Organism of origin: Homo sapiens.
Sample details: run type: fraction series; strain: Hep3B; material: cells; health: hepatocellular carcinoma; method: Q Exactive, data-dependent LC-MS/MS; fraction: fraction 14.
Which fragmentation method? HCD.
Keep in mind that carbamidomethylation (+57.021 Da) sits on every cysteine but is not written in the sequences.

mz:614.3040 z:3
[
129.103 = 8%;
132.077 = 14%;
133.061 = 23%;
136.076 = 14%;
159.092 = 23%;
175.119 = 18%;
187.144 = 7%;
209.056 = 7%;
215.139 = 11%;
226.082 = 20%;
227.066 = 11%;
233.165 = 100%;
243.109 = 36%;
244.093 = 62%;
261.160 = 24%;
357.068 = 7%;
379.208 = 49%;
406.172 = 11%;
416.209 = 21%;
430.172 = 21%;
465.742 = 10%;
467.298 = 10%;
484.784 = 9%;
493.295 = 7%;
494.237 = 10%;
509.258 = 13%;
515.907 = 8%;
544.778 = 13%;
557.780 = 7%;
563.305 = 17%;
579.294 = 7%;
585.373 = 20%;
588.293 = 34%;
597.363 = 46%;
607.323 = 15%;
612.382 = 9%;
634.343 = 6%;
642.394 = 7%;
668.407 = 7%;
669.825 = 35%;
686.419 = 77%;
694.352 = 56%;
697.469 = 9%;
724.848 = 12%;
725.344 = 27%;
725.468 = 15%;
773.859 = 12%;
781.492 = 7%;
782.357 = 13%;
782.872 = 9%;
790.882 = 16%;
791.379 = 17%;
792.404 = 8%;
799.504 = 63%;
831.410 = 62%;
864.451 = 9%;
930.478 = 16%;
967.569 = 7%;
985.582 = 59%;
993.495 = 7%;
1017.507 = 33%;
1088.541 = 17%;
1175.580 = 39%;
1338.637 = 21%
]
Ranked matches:
- FLNQYSASVHSLDGFR | confident, 99%
Modified residues: none
Explained intensity: 53%
Source protein: Acidic fibroblast growth factor intracellular-binding protein (FIBP, O43427)
Protein positions: 327-342
Measured neutral mass: 1839.890 Da
Residues the ladder does not order: F1-L2, N3-Q4, G14-F15
Fragment annotation: y1 (175.119), y3 (379.208), y4 (494.237), y5 (607.323), y6 (694.352), y7 (831.410), y7²⁺ (416.209), y8 (930.478), y8²⁺ (465.742), y9 (1017.507), y9²⁺ (509.258), y10 (1088.541), y10²⁺ (544.778), y11 (1175.580), y11²⁺ (588.293), y12 (1338.637), y12²⁺ (669.825), y14²⁺ (790.882), b2 (261.160), y11-H2O²⁺ (579.294), y13-H2O²⁺ (724.848), y13-NH3²⁺ (725.344), y14-NH3²⁺ (782.357), a2 (233.165), internal NQ (243.109), internal NQY (406.172), imm Y (136.076), y14²⁺ isotope (791.379)